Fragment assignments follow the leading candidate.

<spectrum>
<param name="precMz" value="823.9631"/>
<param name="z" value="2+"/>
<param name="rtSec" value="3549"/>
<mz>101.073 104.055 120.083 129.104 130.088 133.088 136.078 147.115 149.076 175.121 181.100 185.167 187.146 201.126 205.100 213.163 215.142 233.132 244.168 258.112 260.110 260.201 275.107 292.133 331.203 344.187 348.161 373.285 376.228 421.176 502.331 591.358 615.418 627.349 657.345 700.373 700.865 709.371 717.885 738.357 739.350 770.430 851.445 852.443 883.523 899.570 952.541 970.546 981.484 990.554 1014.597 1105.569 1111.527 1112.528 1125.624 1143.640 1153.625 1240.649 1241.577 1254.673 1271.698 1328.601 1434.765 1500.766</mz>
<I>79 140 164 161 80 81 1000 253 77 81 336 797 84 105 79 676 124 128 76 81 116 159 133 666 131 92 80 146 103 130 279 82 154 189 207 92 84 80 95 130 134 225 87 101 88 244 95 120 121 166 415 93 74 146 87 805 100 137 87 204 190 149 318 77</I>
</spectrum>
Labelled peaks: 147.115 is y1; 260.201 is y2; 373.285 is y3; 502.331 is y4; 615.418 is y5; 899.570 is y8; 1014.597 is y9; 1143.640 is y10; 1271.698 is y11; 1434.765 is y12; 717.885 is y12^2; 213.163 is b2; 376.228 is b3; 129.104 is y1-18; 130.088 is y1-17; 1125.624 is y10-18; 1254.673 is y11-17; 627.349 is y11-18^2; 709.371 is y12-17^2; 185.167 is a2; 258.112 is int(QE); 292.133 is int(YQ); 421.176 is int(YQE); 101.073 is imm Q; 136.078 is imm Y
Best match: LVYQEDGNLIELLK
Probability: 0.99
Elemental formula: C75H123N17O24
Monoisotopic mass: 1645.8927 Da
Mass error: +11.5 ppm
Bond coverage: 10 of 13
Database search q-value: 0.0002
Protein: CDP-glycerol glycerophosphotransferase family protein (RAK27_01415, A0AAW9JLN7)
Protein positions: 584-597
Residues the ladder does not order: L1-V2, G7-L9

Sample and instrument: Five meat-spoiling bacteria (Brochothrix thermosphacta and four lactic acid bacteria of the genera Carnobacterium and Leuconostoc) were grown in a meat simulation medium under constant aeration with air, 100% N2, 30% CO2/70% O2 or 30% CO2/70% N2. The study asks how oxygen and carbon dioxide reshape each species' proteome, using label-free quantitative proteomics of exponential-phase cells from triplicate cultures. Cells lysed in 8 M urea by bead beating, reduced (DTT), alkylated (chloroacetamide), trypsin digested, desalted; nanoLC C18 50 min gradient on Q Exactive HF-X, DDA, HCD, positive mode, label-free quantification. Digestion of the proteins employed trypsin. Precursors were fragmented using HCD; instrument: Q Exactive HF-X.